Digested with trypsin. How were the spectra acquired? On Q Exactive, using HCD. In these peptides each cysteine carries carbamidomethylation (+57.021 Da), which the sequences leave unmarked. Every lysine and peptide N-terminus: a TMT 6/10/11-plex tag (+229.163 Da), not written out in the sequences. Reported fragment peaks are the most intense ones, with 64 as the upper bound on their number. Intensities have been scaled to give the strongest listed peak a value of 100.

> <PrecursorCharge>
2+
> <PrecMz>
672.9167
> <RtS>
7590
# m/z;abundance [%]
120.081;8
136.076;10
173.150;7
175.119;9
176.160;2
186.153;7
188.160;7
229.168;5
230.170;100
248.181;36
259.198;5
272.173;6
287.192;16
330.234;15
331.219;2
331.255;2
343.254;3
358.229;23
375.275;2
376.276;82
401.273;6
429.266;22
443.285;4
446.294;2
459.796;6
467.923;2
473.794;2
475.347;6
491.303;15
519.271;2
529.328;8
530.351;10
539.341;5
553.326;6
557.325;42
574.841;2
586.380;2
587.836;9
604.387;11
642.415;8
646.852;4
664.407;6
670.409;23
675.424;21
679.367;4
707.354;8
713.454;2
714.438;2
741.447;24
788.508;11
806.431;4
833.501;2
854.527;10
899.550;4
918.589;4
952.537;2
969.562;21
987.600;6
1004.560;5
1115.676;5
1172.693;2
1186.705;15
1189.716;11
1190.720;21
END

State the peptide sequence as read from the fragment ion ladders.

Charge 2+ and m/z 672.9167 put the neutral mass of the precursor at 1343.819 Da.

Beginning at water plus a proton (19.018), read the y ions from the C-terminus:
y1 376.276: +357.258 = K(+229.16)
y2 491.303: +115.027 = D
y3 604.387: +113.084 = L/I
y4 675.424: +71.037 = A
y5 788.508: +113.084 = L/I
y7 987.600: +199.092 = a gap consistent with A + Q
Subtracting the last y ion from MH+: 357.23 = a gap consistent with Q, or A + G, after taking off the terminal +229.16

b ions read from the N-terminal end; the starting point is a proton (1.007):
b1 287.192: +286.185 = G with the terminal +229.16
b2 358.229: +71.037 = A
b3 429.266: +71.037 = A
b4 557.325: +128.059 = Q
b5 670.409: +113.084 = L/I
b6 741.447: +71.038 = A
b7 854.527: +113.080 = L/I
b8 969.562: +115.035 = D
Final b -> MH+ less water: 357.25 = K(+229.16)

The matching sequence is GAAQLALDK, which has a calculated mass of 1343.818 Da. The masses do not tell L from I, so that choice is not read from the ladders.

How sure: 99%
Fragment assignments: 376.276 -> y1, 491.303 -> y2, 604.387 -> y3, 675.424 -> y4, 788.508 -> y5, 987.600 -> y7, 287.192 -> b1, 358.229 -> b2, 429.266 -> b3, 557.325 -> b4, 670.409 -> b5, 741.447 -> b6, 854.527 -> b7, 969.562 -> b8, 586.380 -> y3-18, 952.537 -> b8-17, 259.198 -> a1, 330.234 -> a2, 401.273 -> a3, 529.328 -> a4, 642.415 -> a5, 713.454 -> a6, 664.407 -> precursor-17^2, 230.170 -> cleaved tag